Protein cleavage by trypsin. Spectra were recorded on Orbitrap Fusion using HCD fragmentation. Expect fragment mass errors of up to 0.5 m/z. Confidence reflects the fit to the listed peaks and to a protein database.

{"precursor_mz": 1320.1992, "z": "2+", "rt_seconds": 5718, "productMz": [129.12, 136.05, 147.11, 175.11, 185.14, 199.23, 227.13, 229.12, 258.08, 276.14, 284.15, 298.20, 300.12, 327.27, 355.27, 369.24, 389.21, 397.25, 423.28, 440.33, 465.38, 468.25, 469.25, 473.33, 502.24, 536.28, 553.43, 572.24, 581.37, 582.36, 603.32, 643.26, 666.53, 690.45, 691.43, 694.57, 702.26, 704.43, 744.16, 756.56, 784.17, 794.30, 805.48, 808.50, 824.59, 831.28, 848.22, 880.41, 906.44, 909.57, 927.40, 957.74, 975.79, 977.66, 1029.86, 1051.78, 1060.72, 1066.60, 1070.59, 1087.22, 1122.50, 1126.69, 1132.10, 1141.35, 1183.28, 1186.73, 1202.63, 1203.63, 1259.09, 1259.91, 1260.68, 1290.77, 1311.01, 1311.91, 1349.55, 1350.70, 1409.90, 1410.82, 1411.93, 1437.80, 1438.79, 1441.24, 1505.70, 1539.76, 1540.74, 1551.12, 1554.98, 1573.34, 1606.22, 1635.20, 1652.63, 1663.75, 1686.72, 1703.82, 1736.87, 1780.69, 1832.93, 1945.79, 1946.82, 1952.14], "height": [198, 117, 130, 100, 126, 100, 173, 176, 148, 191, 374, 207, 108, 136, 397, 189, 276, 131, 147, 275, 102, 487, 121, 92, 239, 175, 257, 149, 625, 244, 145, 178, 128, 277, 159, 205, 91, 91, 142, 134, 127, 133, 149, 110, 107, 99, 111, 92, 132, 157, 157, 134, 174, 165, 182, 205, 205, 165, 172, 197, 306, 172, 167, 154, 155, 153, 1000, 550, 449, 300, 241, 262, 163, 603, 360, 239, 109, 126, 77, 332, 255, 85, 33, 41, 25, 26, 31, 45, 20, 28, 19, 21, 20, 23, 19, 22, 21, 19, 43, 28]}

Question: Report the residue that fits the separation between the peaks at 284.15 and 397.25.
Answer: The distance between the peaks is 113.10, which fits the residue mass of leucine or isoleucine (L/I), 113.08.

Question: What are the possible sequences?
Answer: LGLLALINEESHFPQATDSTLLEK
Confidence in the match: very strong, 99%

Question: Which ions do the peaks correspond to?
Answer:
129.12,y1-H2O+
147.11,y1+
258.08,y2-H2O+
276.14,y2+
284.15,b3+
369.24,a4+
389.21,y3+
397.25,b4+
440.33,a5+
468.25,b5+
469.25,b5+ M+1
502.24,y4+
553.43,a6+
581.37,b6+
582.36,b6+ M+1
603.32,y5+
666.53,a7+ or y12-H2O++
690.45,y6+
691.43,y6+ M+1
694.57,b7+
744.16,y13++
805.48,y7+
808.50,b8+
906.44,y8+
909.57,a9+
977.66,y9+
1066.60,b10+
1122.50,y20++
1202.63,y11+
1203.63,y11+ M+1
1290.77,b12+
1311.01,precursor-H2O++
1349.55,y12+
1350.70,y12+ M+1
1437.80,b13+
1438.79,b13+ M+1
1945.79,y17+

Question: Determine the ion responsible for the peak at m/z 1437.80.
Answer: m/z 1437.80 = b13+; the first 13 residues (LGLLALINEESHF), charge 1+.

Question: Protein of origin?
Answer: Unconventional myosin-X (Myo10, F8VQB6), residues 500 to 523.

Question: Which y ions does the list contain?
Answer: y1, y2, y3, y4, y5, y6, y7, y8, y9, y11, y12, y13, y17 and y20.